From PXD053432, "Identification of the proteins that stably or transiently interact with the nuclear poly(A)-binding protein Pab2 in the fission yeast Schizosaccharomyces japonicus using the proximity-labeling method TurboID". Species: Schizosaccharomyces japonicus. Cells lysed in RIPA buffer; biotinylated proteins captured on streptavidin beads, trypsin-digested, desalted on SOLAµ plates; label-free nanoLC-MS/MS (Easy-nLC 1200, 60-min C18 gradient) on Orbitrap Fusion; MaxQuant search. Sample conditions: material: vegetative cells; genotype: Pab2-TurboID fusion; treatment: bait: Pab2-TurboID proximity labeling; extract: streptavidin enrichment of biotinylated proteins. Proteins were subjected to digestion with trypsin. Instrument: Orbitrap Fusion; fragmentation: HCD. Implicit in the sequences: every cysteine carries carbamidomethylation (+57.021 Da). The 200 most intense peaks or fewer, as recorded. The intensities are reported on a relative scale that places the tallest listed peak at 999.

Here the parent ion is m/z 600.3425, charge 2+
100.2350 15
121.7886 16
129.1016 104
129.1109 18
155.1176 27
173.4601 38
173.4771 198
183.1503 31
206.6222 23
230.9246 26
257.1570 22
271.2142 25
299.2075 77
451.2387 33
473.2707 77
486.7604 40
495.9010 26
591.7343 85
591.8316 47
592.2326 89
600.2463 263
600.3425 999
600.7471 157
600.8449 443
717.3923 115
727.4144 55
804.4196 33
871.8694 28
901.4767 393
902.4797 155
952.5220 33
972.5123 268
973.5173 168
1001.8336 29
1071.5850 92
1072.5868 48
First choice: KVAPSPFPQTK (confidence 99%)
Molecular formula: C56H90N14O15 | Calculated mass: 1198.6710 Da | Error: -0.5 ppm | Explained intensity: 75% | Bonds covered: 7 of 10 | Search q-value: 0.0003 | Neutral mass: 1198.670 Da
What each peak is: 473.27 y4, 717.39 y6, 804.42 y7, 901.48 y8, 451.24 y8^2+, 972.51 y9, 486.76 y9^2+, 1071.59 y10, 299.21 b3, 727.41 b7, 952.52 b9, 129.10 y1-H2O, 271.21 a3, 591.83 prec-NH3^2+, 600.34 prec^2+, 600.84 prec^2+ isotope, 902.48 y8 isotope, 973.52 y9 isotope, 1072.59 y10 isotope